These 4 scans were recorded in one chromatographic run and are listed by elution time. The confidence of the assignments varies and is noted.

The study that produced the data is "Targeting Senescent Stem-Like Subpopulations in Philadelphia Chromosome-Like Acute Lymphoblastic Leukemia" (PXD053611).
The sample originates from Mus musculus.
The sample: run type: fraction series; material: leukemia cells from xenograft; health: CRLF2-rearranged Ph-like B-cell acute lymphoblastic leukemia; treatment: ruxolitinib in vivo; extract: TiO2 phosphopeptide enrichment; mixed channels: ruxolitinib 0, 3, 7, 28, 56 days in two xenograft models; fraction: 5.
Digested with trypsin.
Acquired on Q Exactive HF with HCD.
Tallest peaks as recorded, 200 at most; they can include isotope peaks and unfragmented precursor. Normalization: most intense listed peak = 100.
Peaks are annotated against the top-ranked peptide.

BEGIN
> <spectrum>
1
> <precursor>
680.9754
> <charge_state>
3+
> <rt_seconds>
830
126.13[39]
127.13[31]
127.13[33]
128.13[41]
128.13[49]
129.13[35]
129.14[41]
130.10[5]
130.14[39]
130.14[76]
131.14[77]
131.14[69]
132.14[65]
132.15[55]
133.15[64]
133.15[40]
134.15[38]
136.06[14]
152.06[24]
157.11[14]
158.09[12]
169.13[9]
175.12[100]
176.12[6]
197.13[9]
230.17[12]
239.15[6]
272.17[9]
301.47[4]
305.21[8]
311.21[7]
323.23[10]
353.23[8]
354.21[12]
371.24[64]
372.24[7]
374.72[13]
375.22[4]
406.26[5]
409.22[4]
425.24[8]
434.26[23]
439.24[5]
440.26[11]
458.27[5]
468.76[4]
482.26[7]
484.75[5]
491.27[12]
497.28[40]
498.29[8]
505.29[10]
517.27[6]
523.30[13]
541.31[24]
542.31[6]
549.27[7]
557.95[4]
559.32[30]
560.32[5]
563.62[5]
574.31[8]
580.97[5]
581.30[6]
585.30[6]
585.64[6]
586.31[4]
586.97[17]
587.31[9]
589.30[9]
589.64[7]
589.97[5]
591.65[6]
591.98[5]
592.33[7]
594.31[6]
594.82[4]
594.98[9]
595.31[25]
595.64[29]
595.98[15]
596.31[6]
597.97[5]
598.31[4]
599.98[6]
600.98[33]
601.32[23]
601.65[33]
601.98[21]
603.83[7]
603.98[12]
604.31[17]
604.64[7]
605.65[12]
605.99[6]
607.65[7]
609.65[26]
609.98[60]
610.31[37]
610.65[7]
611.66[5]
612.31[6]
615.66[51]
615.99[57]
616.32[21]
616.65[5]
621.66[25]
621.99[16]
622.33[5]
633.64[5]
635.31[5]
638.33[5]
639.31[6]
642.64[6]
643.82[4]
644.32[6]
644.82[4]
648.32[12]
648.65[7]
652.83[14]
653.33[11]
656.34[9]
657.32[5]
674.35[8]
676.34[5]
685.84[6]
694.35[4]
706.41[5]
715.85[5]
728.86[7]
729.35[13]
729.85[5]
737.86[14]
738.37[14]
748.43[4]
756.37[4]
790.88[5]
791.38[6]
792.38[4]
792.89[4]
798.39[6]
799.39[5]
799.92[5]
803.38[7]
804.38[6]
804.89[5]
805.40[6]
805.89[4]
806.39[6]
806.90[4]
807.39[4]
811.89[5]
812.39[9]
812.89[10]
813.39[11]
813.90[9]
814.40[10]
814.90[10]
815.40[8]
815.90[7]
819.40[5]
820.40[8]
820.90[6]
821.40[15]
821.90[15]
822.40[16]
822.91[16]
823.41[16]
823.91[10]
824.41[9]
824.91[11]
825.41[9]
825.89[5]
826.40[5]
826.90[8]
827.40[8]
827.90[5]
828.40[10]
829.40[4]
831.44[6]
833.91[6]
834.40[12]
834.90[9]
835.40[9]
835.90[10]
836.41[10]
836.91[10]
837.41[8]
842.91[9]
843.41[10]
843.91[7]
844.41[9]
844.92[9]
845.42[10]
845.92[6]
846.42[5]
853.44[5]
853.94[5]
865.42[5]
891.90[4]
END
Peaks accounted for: 126.13 reporter ion, 127.13 reporter ion, 127.13 reporter ion, 128.13 reporter ion, 128.13 reporter ion, 129.13 reporter ion, 129.14 reporter ion, 130.14 reporter ion, 130.14 reporter ion, 131.14 reporter ion, 131.14 reporter ion, 132.14 reporter ion, 132.15 reporter ion, 133.15 reporter ion, 133.15 reporter ion, 134.15 reporter ion, 157.11 y1-H2O, 158.09 y1-NH3, 175.12 y1, 176.12 y1 isotope, 305.21 intact tag, 353.23 y3-H2O, 354.21 y3-NH3, 371.24 y3, 372.24 y3 isotope, 374.72 b4++, 375.22 b4++ isotope, 406.26 a1, 434.26 b1, 439.24 b5++, 440.26 y4-H3PO4, 505.29 b2, 517.27 b7-H3PO4++, 541.31 y5-H3PO4, 542.31 y5-H3PO4 isotope, 592.33 b3, 648.32 precursor-H3PO4+++, 648.65 precursor-H3PO4+++ isotope, 652.83 b9-H3PO4++, 653.33 b9-H3PO4++ isotope, 656.34 y6-H3PO4, 748.43 b4
Candidates, best first:
1) [+304.2071]-EASRESS[+79.9663]RDTS[+79.9663]PVR: 0.40
2) [+304.2071]-EASRES[+79.9663]SRDTS[+79.9663]PVR: 0.40
3) [+304.2071]-EASRES[+79.9663]S[+79.9663]RDTSPVR: 0.05
4) [+304.2071]-EASRESS[+79.9663]RDT[+79.9663]SPVR: 0.05

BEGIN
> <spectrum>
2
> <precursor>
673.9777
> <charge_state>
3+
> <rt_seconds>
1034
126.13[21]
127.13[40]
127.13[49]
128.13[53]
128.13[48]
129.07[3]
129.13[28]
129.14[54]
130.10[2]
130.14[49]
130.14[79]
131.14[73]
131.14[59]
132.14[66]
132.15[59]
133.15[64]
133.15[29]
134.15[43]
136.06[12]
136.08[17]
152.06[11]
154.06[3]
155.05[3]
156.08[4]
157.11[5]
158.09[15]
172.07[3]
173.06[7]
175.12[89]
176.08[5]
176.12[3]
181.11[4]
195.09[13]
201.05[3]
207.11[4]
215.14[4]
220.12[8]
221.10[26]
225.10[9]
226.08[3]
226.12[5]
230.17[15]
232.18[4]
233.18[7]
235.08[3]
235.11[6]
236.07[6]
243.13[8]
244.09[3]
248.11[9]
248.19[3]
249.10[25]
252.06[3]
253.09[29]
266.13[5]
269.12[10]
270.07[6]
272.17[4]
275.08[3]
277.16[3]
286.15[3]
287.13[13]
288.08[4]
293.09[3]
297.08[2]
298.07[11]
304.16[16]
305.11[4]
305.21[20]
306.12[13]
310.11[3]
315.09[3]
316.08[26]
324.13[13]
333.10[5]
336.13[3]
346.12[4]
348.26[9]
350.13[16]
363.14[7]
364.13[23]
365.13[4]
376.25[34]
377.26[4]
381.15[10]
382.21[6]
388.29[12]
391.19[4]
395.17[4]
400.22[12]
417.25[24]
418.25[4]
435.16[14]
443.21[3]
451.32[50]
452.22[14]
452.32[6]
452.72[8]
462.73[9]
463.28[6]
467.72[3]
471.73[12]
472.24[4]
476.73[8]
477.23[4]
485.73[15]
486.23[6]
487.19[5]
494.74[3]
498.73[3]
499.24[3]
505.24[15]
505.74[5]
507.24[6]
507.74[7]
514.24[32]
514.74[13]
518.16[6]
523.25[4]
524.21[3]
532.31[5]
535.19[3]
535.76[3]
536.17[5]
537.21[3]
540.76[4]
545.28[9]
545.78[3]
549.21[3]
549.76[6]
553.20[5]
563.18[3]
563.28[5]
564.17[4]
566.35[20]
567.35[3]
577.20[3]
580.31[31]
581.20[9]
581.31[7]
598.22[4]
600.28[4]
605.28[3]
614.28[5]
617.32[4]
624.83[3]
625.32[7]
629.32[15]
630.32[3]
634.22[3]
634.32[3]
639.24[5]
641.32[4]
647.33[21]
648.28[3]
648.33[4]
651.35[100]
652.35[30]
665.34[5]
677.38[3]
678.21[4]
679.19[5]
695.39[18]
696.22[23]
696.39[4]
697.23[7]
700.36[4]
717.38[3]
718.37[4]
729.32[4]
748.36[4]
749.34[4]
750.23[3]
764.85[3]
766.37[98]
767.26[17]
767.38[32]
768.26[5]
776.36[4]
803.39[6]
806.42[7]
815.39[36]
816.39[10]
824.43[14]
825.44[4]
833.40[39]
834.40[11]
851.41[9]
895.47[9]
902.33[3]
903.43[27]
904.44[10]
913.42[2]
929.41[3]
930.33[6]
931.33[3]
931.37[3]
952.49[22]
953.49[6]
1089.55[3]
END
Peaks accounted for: 126.13 reporter ion, 127.13 reporter ion, 127.13 reporter ion, 128.13 reporter ion, 128.13 reporter ion, 129.13 reporter ion, 129.14 reporter ion, 130.14 reporter ion, 130.14 reporter ion, 131.14 reporter ion, 131.14 reporter ion, 132.14 reporter ion, 132.15 reporter ion, 133.15 reporter ion, 133.15 reporter ion, 134.15 reporter ion, 266.13 internal-HGA, 305.21 intact tag, 310.11 internal-DHG, 324.13 internal-ADH, 348.26 a1, 376.25 b1, 377.26 b1 isotope, 381.15 internal-ADHG, 395.17 internal-HGAE, 451.32 y1, 452.32 y1 isotope, 463.28 b2, 485.73 b7-H3PO4++, 486.23 b7-H3PO4++ isotope, 514.24 b8-H3PO4++, 514.74 b8-H3PO4++ isotope, 532.31 b3-H3PO4, 545.28 y7++, 545.78 y7++ isotope, 549.76 b9-H3PO4++, 566.35 y2, 567.35 y2 isotope, 614.28 b10-H3PO4++, 641.32 precursor-H3PO4+++, 647.33 b4-H3PO4, 648.33 b4-H3PO4 isotope, 677.38 y3-H2O, 695.39 y3, 696.39 y3 isotope, 718.37 b5-H3PO4, 806.42 y4-H2O, 824.43 y4, 825.44 y4 isotope, 833.40 b6-H3PO4, 834.40 b6-H3PO4 isotope, 895.47 y5, 931.37 b6, 952.49 y6, 953.49 y6 isotope, 1089.55 y7
Candidates, best first:
1) [+304.2071]-ASS[+79.9663]DADHGAEEDK[+304.2071]: 0.95
Chemical formula: C67[13C]14H129N18[15N]4O35P; Cleavages seen: 9 of 12

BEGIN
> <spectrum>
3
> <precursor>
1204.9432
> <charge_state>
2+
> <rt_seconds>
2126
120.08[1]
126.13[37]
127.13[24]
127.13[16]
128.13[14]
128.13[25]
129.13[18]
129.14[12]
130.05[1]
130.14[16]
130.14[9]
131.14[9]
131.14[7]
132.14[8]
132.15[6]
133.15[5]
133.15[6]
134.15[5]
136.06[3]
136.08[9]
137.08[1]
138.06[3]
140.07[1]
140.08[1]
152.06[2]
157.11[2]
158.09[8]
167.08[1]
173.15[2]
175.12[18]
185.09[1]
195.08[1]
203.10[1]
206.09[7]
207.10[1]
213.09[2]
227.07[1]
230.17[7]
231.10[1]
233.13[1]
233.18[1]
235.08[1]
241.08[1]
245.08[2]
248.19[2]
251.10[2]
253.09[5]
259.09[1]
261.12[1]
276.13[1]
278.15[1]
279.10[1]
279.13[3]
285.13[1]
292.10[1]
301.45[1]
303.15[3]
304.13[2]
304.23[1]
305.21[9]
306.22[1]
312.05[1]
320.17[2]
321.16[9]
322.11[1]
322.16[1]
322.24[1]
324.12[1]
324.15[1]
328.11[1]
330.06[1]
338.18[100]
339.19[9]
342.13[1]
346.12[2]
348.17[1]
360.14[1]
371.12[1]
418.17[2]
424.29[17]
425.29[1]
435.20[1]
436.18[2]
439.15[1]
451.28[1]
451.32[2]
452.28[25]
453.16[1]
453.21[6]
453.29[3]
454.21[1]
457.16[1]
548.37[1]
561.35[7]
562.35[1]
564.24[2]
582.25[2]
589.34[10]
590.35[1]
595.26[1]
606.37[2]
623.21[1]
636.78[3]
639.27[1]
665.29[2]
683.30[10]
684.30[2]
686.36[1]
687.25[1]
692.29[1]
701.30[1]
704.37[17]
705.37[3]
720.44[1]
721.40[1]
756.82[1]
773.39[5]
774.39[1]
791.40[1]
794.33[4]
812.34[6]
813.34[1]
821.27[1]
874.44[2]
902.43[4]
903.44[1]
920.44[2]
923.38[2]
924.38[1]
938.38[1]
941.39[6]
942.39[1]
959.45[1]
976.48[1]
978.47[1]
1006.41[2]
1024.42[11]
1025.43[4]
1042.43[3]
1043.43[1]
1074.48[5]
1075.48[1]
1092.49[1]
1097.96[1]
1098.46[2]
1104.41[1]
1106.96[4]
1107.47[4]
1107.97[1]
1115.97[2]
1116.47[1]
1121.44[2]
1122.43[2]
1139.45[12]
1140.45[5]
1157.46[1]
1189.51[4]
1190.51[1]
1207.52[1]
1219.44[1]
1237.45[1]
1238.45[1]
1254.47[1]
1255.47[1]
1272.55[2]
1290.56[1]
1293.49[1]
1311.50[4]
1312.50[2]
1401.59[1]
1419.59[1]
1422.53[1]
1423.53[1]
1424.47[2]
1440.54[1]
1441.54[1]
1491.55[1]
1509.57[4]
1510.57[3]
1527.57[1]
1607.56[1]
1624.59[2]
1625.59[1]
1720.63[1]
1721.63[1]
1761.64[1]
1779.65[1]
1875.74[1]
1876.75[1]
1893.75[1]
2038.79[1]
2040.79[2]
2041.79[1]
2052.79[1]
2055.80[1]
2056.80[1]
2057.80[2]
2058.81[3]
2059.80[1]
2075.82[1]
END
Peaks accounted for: 120.08 F immonium, 126.13 reporter ion, 127.13 reporter ion, 127.13 reporter ion, 128.13 reporter ion, 128.13 reporter ion, 129.13 reporter ion, 129.14 reporter ion, 130.14 reporter ion, 130.14 reporter ion, 131.14 reporter ion, 131.14 reporter ion, 132.14 reporter ion, 132.15 reporter ion, 133.15 reporter ion, 133.15 reporter ion, 134.15 reporter ion, 136.08 Y immonium, 137.08 Y immonium isotope, 157.11 y1-H2O, 158.09 y1-NH3, 175.12 y1, 203.10 internal-ET-CO, 213.09 internal-ET-H2O, 227.07 internal-ED-H2O, 231.10 internal-ET, 241.08 internal-EE-H2O, 245.08 internal-ED, 251.10 internal-DY-CO, 253.09 internal-HD, 259.09 internal-EE, 279.10 internal-DY, 305.21 intact tag, 306.22 intact tag isotope, 320.17 y2-H2O, 321.16 y2-NH3, 322.16 y2-NH3 isotope, 328.11 internal-TED-H2O, 338.18 y2, 339.19 y2 isotope, 342.13 internal-EET-H2O, 346.12 internal-TED, 360.14 internal-EET, 424.29 a1, 425.29 a1 isotope, 435.20 y3-H2O, 436.18 y3-NH3, 452.28 b1, 453.21 y3, 453.29 b1 isotope, 454.21 y3 isotope, 561.35 a2, 562.35 a2 isotope, 564.24 y4-H2O, 582.25 y4, 589.34 b2, 590.35 b2 isotope, 595.26 b8-H3PO4++, 665.29 y5-H2O, 683.30 y5, 684.30 y5 isotope, 686.36 b3-H2O, 704.37 b3, 705.37 b3 isotope, 773.39 b4-H3PO4, 774.39 b4-H3PO4 isotope, 794.33 y6-H2O, 812.34 y6, 813.34 y6 isotope, 902.43 b5-H3PO4, 903.44 b5-H3PO4 isotope, 923.38 y7-H2O, 924.38 y7-H2O isotope, 941.39 y7, 942.39 y7 isotope, 959.45 b6-H3PO4, 1024.42 y8-H3PO4, 1025.43 y8-H3PO4 isotope, 1074.48 b7-H3PO4, 1075.48 b7-H3PO4 isotope, 1139.45 y9-H3PO4, 1140.45 y9-H3PO4 isotope, 1189.51 b8-H3PO4, 1190.51 b8-H3PO4 isotope, 1254.47 y10-H3PO4, 1255.47 y10-H3PO4 isotope, 1311.50 y11-H3PO4, 1312.50 y11-H3PO4 isotope, 1440.54 y12-H3PO4, 1441.54 y12-H3PO4 isotope
Candidates, best first:
1) [+304.2071]-FHDS[+79.9663]EGDDT[+79.9663]EETEDYR: 0.99
Chemical formula: C87[13C]7H136N22[15N]2O46P2; Cleavages seen: 10 of 15

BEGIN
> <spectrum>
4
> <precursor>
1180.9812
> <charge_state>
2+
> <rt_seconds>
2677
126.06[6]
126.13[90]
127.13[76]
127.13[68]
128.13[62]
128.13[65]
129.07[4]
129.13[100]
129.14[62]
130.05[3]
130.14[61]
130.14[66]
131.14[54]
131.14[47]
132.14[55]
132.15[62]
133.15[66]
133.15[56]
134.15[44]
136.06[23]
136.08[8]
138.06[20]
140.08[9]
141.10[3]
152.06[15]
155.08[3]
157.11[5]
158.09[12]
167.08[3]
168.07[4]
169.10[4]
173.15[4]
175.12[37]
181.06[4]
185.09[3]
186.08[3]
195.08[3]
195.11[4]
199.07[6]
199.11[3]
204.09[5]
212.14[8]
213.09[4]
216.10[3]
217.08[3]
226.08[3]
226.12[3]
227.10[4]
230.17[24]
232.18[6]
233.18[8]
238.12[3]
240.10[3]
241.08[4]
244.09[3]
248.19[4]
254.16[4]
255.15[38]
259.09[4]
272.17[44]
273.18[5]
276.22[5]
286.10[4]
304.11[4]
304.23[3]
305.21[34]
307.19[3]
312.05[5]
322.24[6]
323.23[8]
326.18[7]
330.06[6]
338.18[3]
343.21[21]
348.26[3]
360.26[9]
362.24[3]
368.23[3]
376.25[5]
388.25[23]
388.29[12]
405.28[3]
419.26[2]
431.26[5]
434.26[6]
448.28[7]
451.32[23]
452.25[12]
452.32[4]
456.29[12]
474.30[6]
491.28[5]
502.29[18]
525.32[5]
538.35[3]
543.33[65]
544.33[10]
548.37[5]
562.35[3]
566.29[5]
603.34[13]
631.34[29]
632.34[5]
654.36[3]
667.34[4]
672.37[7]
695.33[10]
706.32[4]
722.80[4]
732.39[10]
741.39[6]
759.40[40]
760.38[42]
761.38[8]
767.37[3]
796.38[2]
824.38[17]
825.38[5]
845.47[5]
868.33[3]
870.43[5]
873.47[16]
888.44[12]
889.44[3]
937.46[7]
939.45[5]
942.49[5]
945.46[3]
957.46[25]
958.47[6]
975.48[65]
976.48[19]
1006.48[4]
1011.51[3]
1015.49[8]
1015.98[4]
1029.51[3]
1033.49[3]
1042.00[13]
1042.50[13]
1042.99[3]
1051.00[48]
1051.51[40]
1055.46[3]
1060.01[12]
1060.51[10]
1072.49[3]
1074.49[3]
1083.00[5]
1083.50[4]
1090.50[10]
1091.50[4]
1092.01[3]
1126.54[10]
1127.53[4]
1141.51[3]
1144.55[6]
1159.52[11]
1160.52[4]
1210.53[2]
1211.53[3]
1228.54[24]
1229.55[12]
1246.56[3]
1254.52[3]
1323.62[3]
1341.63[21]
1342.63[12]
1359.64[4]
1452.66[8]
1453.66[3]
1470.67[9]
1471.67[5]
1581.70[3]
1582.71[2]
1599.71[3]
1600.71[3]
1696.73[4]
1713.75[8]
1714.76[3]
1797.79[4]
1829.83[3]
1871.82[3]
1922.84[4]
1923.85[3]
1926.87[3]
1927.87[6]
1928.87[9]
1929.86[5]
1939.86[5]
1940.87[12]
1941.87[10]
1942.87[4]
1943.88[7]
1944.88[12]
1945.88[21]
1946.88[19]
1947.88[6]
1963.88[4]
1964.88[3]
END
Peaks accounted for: 126.13 reporter ion, 127.13 reporter ion, 127.13 reporter ion, 128.13 reporter ion, 128.13 reporter ion, 129.13 reporter ion, 129.14 reporter ion, 130.14 reporter ion, 130.14 reporter ion, 131.14 reporter ion, 131.14 reporter ion, 132.14 reporter ion, 132.15 reporter ion, 133.15 reporter ion, 133.15 reporter ion, 134.15 reporter ion, 157.11 y1-H2O, 158.09 y1-NH3, 175.12 y1, 254.16 y2-H2O, 255.15 y2-NH3, 272.17 y2, 273.18 y2 isotope, 286.10 internal-SES-H2O, 304.11 internal-SES, 305.21 intact tag, 326.18 y3-NH3, 343.21 y3, 452.25 b1, 456.29 y4, 502.29 b2-CH4SO, 525.32 y5-H2O, 543.33 y5, 544.33 y5 isotope, 566.29 b2, 631.34 b3-CH4SO, 632.34 b3-CH4SO isotope, 654.36 y6-H2O, 667.34 a3, 672.37 y6, 695.33 b3, 741.39 y7-H2O, 759.40 y7, 760.38 b4-CH4SO, 761.38 b4-CH4SO isotope, 796.38 a4, 824.38 b4, 825.38 b4 isotope, 870.43 y8-H2O, 873.47 b5-CH4SO, 888.44 y8, 889.44 y8 isotope, 937.46 b5, 957.46 y9-H2O, 958.47 y9-H2O isotope, 975.48 y9, 976.48 y9 isotope, 1006.48 b6-H3PO4, 1072.49 y10-H2O, 1090.50 y10, 1091.50 y10 isotope, 1159.52 y11-H3PO4, 1160.52 y11-H3PO4 isotope
Candidates, best first:
1) [+304.2071]-M[+15.9949]NEEIS[+79.9663]S[+79.9663]DSESESLAPR: 0.90
2) [+304.2071]-M[+15.9949]NEEIS[+79.9663]SDS[+79.9663]ESESLAPR: 0.05
Chemical formula: C82[13C]7H148N22[15N]2O44P2S; Cleavages seen: 15 of 16